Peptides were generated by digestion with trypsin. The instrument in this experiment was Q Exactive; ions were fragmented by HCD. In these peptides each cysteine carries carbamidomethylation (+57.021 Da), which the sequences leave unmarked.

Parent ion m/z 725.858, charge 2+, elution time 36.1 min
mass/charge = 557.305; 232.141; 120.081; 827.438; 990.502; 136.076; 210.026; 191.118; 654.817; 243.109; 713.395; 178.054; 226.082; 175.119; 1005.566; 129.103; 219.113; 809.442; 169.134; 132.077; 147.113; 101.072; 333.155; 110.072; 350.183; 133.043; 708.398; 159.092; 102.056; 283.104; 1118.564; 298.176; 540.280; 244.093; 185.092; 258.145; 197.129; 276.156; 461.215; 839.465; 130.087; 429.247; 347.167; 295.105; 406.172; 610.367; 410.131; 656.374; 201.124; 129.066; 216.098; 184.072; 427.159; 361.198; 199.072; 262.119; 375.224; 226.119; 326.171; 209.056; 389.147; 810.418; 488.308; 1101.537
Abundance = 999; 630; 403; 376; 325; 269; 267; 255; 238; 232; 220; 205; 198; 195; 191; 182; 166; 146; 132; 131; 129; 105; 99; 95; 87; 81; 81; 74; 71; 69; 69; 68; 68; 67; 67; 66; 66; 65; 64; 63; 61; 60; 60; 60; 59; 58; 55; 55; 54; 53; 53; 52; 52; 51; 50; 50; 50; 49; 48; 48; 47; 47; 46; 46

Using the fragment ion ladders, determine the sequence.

Since the precursor at m/z 725.858 has charge 2+, its neutral mass is 1449.701 Da.

The y ions, taken from the C-terminus, build up from water plus a proton (19.018):
y1 175.119: +156.101 = R
y2 232.141: +57.022 = G
y3 347.167: +115.026 = D
y5 557.305: +210.138 = possibly L/I + P
y6 656.374: +99.069 = V
y7 713.395: +57.021 = G
y8 827.438: +114.043 = N
y9 990.502: +163.064 = Y
y10 1118.564: +128.062 = Q
Interval from the last y ion to the full peptide (MH+): 332.14 = residues left unassigned

b ladder, starting at 1.007 for a proton, read from the N-terminus:
b2 219.113: +218.106 = possibly A + F
b3 333.155: +114.042 = N
b4 461.215: +128.060 = Q

Combined: <218.106>NQYNGV<210.138>DGR. These steps give only the mass of each gap.

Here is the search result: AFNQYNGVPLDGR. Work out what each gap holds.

The gap of 218.106 is AF, calculated 218.106.
The gap of 210.138 is PL, calculated 210.137.
The peptide's calculated mass is 1449.700 Da.

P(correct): 0.99
Assignments: y1 = 175.119; y2 = 232.141; y3 = 347.167; y5 = 557.305; y6 = 656.374; y7 = 713.395; y8 = 827.438; y9 = 990.502; y10 = 1118.564; b2 = 219.113; b3 = 333.155; b4 = 461.215; y5-NH3 = 540.280; y8-NH3 = 810.418; y10-NH3 = 1101.537; a2 = 191.118; int(VP-CO) = 169.134; int(VP) = 197.129; int(NQ) = 243.109; int(FN) = 262.119; int(PLD) = 326.171; int(NQY) = 406.172; imm Q = 101.072; imm F = 120.081; imm Y = 136.076